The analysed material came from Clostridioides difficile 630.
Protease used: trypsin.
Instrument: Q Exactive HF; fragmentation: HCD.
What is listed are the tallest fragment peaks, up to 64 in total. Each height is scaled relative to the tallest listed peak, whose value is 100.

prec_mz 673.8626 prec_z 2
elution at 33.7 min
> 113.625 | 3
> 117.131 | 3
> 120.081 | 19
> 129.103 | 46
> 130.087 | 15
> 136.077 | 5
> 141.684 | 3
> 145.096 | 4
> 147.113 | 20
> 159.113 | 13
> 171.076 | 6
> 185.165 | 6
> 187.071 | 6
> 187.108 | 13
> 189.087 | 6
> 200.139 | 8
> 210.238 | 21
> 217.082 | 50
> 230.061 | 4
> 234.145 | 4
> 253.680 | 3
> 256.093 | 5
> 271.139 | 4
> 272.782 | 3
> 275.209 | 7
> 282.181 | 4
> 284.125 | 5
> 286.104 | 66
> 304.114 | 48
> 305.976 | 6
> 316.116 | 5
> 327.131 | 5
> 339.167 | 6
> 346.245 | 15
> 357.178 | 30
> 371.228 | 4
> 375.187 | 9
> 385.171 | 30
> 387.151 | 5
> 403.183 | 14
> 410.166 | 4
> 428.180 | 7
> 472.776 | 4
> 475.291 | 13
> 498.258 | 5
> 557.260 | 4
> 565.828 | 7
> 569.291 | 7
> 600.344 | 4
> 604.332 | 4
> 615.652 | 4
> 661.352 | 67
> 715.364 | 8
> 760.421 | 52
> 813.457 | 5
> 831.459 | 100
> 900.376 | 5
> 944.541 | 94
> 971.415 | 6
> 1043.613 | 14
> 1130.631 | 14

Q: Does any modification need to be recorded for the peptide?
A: Modifications to report: none.

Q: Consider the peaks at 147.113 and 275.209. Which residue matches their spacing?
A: Measured gap 128.096 versus residue mass 128.095: a match to lysine (K).

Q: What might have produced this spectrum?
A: TDSVLAVGEEAKK
Probability correct: 0.99

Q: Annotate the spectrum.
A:
831.459	y8
944.541	y9
661.352	y6
286.104	b3-H2O
760.421	y7
217.082	b2
304.114	b3
129.103	y1-H2O
357.178	internal AVGE
385.171	b4-H2O
147.113	y1
346.245	y3
130.087	y1-NH3
403.183	b4
1043.613	y10
475.291	y4
159.113	internal SV-CO
187.108	internal SV
375.187	a4
200.139	internal AK
275.209	y2
569.291	b6-H2O
565.828	y11++
189.087	a2
187.071	internal GE
387.151	internal GEEA
498.258	b5-H2O
316.116	internal GEE
472.776	y9++
604.332	y5
371.228	internal SVLA

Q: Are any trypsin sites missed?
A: Cleavage was missed after K12, for a total of 1.

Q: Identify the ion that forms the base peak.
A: The m/z 831.459 peak is y8, meaning the last 8 residues (AVGEEAKK), charge 1+.